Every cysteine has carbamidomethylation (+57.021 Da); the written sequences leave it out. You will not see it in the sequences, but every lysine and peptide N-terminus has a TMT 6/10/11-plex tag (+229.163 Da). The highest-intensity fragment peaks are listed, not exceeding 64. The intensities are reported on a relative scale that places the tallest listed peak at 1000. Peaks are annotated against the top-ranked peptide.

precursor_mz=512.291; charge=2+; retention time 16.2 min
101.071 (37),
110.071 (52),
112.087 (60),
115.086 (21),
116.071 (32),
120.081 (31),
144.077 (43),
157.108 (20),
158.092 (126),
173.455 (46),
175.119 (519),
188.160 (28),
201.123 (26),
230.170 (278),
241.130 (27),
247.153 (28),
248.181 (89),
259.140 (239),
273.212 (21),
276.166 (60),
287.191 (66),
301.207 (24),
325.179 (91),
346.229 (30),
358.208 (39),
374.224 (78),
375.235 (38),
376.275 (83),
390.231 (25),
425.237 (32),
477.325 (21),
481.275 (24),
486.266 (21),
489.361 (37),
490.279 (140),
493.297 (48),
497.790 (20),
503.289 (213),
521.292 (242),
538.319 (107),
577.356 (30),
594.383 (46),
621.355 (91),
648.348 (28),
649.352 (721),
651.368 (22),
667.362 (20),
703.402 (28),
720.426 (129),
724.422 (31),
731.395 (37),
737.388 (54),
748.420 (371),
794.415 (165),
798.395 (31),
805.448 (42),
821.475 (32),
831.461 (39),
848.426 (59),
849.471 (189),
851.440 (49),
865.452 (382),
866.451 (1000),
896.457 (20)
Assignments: y1 +R 175.119 | y2 +T 276.166 | y3 +V 375.235 | y4 +Q 503.289 | y6 +SF 737.388 | b1 +G 287.191 | b2 +S 374.224 | b3 +F 521.292 | b4 +Q 649.352 | b5 +V 748.420 | b6 +T 849.471 | y1-H2O 157.108 | y1-NH3 158.092 | y2-NH3 259.140 | y3-NH3 358.208 | y4-NH3 486.266 | b5-NH3 731.395 | b6-H2O 831.461 | a2 346.229 | a3 493.297 | a4 621.355 | a5 720.426 | a6 821.475 | VT internal 201.123 | Imm-Q 101.071 | Imm-R-NH3 112.087 | Imm-F 120.081 | intact tag 230.170
Top candidate: GSFQVTR - 0.99
Molecular formula: C42[13C]4H75N12[15N]O13 | Calculated monoisotopic mass: 1022.5712 Da | Matched intensity: 57% | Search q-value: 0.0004 | From protein: Peroxisomal multifunctional enzyme type 2 (HSD17B4, P51659) | Precursor neutral mass: 1022.567 Da

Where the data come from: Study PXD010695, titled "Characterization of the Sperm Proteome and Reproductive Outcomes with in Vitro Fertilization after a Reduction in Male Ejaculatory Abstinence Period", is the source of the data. The sample comes from Homo sapiens. Sample conditions: material: sperm from semen; clinical group: normal. Enzyme: trypsin. Instrument: Orbitrap Fusion (fragmentation by HCD).